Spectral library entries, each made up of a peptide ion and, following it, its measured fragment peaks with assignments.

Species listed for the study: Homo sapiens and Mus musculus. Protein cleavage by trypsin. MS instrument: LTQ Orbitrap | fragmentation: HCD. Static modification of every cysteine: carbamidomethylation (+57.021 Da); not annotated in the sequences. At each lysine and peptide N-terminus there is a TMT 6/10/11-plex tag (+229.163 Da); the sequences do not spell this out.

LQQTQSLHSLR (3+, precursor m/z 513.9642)
(110.071 61)(Imm-H) (136.076 9) (158.092 18)(y(1)-NH3+) (167.081 7)
(173.128 12) (175.119 93)(y(1)+) (178.350 29) (185.092 9)
(195.076 8) (212.103 7) (225.098 16)(int HS) (230.170 67)(intact tag)
(236.160 10) (248.180 12) (251.150 10)(int LH) (256.650 25)(y(4)++)
(271.176 12)(y(2)-NH3+) (288.203 14)(y(2)+) (315.259 20)(a(1)+) (320.171 8)(int SLH-H2O)
(331.218 9) (333.194 7) (338.182 15)(int SLH) (341.708 10)
(343.254 68)(b(1)+) (360.281 20) (361.210 9) (375.235 49)(y(3)+)
(376.276 14) (443.318 10)(a(2)+) (444.302 16) (466.761 7)
(471.312 100)(b(2)+) (488.339 26) (492.271 8) (495.267 12)(y(4)-NH3+)
(502.280 7) (512.293 64)(y(4)+) (524.273 8) (525.276 11)
(571.375 16)(a(3)+) (599.370 52)(b(3)+) (625.376 24)(y(5)+) (638.316 14)
(639.320 18) (667.358 8) (672.422 7)(a(4)+) (682.408 12)(b(4)-H2O+)
(700.417 17)(b(4)+) (711.366 7) (712.408 54)(y(6)+) (722.356 8)
(739.362 11) (740.366 25) (798.398 8) (823.442 15)(y(7)-NH3+)
(828.476 11)(b(5)+) (840.466 19)(y(7)+) (869.434 24) (870.434 27)
(872.444 27) (897.495 10)(b(6)-H2O+) (915.507 11)(b(6)+) (941.513 11)(y(8)+)
How sure: very high